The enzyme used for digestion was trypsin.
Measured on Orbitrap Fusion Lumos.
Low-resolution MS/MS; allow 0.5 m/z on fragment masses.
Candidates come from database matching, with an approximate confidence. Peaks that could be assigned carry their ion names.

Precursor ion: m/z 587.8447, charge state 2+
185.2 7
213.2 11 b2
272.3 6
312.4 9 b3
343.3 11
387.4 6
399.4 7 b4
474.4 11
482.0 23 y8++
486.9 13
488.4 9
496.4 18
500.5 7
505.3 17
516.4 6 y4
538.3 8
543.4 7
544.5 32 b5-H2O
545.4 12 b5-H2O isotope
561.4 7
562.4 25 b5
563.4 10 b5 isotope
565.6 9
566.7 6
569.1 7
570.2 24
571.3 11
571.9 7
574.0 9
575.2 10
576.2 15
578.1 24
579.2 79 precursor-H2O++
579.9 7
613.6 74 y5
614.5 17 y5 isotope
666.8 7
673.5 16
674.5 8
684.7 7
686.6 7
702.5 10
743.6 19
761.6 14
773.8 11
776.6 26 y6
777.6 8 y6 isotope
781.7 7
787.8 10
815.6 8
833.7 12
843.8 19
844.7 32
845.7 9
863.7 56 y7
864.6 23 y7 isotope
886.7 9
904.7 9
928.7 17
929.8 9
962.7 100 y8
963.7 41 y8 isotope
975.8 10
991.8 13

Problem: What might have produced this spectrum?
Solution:
1) VIVSYPDLLR, 99%

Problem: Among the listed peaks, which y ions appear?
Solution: y4, y5, y6, y7 and y8.